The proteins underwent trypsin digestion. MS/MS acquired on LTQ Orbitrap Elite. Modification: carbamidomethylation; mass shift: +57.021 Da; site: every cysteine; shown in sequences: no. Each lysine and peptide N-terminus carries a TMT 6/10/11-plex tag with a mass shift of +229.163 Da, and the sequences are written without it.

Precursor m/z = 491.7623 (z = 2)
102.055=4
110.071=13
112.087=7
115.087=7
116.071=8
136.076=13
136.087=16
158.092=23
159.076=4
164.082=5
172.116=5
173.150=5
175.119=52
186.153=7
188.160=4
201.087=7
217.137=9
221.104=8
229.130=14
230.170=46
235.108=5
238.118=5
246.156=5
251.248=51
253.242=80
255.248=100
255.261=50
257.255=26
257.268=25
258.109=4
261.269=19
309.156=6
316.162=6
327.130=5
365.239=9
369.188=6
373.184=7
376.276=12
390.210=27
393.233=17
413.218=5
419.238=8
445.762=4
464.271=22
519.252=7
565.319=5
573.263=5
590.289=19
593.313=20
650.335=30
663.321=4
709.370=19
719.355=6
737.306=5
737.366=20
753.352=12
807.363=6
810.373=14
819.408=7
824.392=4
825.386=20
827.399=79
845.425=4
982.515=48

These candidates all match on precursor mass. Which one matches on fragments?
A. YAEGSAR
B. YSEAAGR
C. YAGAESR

Option A, YAEGSAR. In terms of matched b and y ions, the counts are 10 for A, 3 for B and 5 for C.

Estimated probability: 99%
Assignments: 175.119 (y1) | 246.156 (y2) | 390.210 (y4) | 519.252 (y5) | 590.289 (y6) | 393.233 (b1) | 464.271 (b2) | 593.313 (b3) | 650.335 (b4) | 737.366 (b5) | 158.092 (y1-NH3) | 229.130 (y2-NH3) | 316.162 (y3-NH3) | 373.184 (y4-NH3) | 573.263 (y6-NH3) | 719.355 (b5-H2O) | 365.239 (a1) | 565.319 (a3) | 709.370 (a5) | 982.515 (parent) | 258.109 (AEG internal) | 102.055 (imm. E) | 112.087 (imm. R-NH3) | 136.076 (imm. Y) | 230.170 (whole tag)